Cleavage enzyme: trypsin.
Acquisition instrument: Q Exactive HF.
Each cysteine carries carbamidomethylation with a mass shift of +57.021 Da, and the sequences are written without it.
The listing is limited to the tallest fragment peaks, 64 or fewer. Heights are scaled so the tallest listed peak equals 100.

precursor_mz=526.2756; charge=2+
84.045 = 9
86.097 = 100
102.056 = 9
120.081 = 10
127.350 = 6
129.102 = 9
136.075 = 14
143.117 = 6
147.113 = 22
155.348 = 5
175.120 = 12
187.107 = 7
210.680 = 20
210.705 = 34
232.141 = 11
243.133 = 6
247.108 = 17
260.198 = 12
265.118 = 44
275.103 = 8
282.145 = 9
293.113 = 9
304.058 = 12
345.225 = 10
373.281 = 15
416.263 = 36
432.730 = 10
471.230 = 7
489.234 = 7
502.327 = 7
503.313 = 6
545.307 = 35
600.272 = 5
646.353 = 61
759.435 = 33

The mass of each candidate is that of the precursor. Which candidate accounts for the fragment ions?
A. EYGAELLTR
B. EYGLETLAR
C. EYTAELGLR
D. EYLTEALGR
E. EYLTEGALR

D = EYLTEALGR.

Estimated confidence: 99%
Fragment matches: immonium L/I 86.097; y6 646.353; a2 265.118; y4 416.263; y5 545.307; y7 759.435; immonium Y 136.075; y1 175.120; y2 232.141; y3 345.225; a1 102.056; b2 293.113; immonium E-H2O 84.045; b2-H2O 275.103; b4-H2O 489.234